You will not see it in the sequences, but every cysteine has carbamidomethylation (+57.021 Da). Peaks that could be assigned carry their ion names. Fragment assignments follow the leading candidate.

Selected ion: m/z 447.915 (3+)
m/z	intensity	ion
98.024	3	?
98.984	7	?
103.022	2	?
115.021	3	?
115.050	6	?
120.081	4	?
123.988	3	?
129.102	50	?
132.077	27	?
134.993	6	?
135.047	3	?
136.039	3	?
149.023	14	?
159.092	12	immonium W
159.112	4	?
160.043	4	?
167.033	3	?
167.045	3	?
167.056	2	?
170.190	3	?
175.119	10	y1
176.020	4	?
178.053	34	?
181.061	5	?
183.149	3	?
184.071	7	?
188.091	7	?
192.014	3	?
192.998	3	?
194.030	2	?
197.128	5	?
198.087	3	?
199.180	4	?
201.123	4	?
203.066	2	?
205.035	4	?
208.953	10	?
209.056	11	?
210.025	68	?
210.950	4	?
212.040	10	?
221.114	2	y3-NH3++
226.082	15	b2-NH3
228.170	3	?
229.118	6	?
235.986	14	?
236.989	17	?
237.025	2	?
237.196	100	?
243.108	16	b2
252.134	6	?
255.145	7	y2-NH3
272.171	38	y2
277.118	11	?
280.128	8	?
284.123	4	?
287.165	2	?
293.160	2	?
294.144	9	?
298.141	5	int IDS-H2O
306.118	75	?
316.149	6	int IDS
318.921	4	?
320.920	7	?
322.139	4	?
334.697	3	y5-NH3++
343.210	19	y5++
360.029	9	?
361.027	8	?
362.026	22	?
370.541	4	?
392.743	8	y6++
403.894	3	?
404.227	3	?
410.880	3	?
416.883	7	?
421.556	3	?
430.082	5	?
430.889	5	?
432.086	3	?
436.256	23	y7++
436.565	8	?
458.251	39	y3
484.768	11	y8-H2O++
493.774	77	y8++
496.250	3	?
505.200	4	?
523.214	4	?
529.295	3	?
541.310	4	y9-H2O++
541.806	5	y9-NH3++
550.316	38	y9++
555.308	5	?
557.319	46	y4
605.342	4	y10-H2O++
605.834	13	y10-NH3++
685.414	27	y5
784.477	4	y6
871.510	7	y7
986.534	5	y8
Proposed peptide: NQIDSVKVWPR - very high, 99%
Matched intensity: 38%
Bonds covered: 9 of 10
Protein's organism: Bos taurus
Stretches of unproven order: N1-Q2

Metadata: Organisms in this study: Homo sapiens and Mus musculus. Protein cleavage by trypsin. The mass spectrometer used for acquisition was Q Exactive.